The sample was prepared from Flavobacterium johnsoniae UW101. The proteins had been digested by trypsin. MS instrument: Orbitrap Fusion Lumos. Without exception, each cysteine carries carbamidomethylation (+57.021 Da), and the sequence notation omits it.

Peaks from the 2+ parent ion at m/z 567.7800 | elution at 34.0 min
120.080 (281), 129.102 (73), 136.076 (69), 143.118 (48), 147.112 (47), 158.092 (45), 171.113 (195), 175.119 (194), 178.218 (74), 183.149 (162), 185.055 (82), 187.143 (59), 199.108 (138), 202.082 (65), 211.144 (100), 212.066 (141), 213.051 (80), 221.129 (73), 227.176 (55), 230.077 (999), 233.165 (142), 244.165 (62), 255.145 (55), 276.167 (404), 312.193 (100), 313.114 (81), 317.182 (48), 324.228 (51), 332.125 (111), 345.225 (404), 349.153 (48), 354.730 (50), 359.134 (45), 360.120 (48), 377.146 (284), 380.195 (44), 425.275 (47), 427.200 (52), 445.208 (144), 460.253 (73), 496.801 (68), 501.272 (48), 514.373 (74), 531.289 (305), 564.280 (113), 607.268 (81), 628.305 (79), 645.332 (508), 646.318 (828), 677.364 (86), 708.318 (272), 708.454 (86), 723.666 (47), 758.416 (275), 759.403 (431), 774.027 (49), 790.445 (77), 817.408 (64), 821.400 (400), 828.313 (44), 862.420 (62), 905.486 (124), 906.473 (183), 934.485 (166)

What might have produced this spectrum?
DNFINADGLR (confident)

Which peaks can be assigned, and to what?
* 120.08 = F immonium
* 143.12 = GL-CO internal
* 158.09 = y1-NH3
* 171.11 = GL internal
* 175.12 = y1
* 202.08 = a2
* 212.07 = b2-H2O
* 213.05 = b2-NH3
* 230.08 = b2
* 345.23 = y3
* 349.15 = a3
* 359.13 = b3-H2O
* 360.12 = b3-NH3
* 377.15 = b3
* 460.25 = y4
* 531.29 = y5
* 628.31 = y6-NH3
* 645.33 = y6
* 758.42 = y7
* 905.49 = y8

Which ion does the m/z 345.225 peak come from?
You are looking at y3 at m/z 345.225, which corresponds to the last 3 residues (GLR), charge 1+.

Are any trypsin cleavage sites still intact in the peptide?
Missed cleavages: none.